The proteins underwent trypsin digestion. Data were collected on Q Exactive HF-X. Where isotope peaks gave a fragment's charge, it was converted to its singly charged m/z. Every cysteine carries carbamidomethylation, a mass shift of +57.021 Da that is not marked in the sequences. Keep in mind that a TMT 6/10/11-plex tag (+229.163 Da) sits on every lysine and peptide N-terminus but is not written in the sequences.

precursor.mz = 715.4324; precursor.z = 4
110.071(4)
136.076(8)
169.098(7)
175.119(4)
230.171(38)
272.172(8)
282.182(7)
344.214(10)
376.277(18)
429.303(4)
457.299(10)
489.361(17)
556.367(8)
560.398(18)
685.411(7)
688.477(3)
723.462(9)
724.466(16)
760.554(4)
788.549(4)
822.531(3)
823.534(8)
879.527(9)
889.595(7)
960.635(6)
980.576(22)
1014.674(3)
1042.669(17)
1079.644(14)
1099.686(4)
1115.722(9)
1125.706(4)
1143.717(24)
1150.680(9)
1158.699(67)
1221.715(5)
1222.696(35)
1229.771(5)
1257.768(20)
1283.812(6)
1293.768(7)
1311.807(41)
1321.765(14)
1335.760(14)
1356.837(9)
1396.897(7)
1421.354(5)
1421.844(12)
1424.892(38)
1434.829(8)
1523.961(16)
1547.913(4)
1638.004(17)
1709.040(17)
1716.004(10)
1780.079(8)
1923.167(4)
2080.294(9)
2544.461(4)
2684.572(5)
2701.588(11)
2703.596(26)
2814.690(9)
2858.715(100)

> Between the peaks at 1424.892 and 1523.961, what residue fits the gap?
A residue mass of 99.068, that of valine (V), matches the observed gap of 99.069.

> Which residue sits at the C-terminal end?
The residue is arginine (R).

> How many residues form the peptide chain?
Length: 20 residues.

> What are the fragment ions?
136.076: immonium Y
175.119: y1
230.171: intact tag
272.172: y2
282.182: internal PAL
344.214: b1
429.303: a2
457.299: b2
556.367: b3
685.411: b4
879.527: y5
980.576: y6
1014.674: a5
1042.669: b5
1079.644: y7
1115.722: a6
1125.706: b6-H2O
1143.717: b6
1150.680: y8
1221.715: y9
1283.812: a8
1311.807: b8
1335.760: y10
1396.897: a9
1424.892: b9
1434.829: y11
1523.961: b10
1547.913: y12
1638.004: b11
1709.040: b12
1716.004: y14
1780.079: b13
2858.715: p

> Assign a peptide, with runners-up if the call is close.
  NLVEKTPALVNAAVTYSKPR (confidence 99%)

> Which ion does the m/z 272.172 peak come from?
Peak at m/z 272.172, assigned y2: the last 2 residues (PR), charge 1+.

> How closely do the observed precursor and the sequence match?
Expected m/z 715.4322; deviation +0.2 ppm.

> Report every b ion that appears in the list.
b1, b2, b3, b4, b5, b6, b8, b9, b10, b11, b12 and b13.

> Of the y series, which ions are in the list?
y1, y2, y5, y6, y7, y8, y9, y10, y11, y12 and y14.